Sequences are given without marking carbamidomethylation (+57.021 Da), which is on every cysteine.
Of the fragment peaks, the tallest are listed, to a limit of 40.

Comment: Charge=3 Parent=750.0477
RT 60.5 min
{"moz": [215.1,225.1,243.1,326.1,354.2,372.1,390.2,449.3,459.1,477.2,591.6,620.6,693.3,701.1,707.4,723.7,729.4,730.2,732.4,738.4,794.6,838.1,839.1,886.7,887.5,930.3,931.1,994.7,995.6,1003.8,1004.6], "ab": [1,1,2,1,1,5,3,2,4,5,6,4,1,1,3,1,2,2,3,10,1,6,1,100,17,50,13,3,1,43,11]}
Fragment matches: b2 243.1, b3-H2O 372.1, b3 390.2, b4-H2O 459.1, b4 477.2, y17+++ 620.6, y16++ 886.7, y17++ 930.3, y18-H2O++ 994.7, y18++ 1003.8
Best hit: (+26.02)-ESFSPSEMQAIAQELASLRK
Conf.: uncertain
Observed mass: 2247.121 Da

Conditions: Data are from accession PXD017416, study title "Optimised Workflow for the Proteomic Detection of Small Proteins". The sample was prepared from Bacillus subtilis subsp. subtilis str. 168. Sample details: strain: 168 trp+; material: cells (intracellular proteins); extract: Lys-C digest; method: LTQ Orbitrap Elite, CID. MS2 fragmentation method: CID. Fragment masses are of low resolution, good to about 0.5 m/z.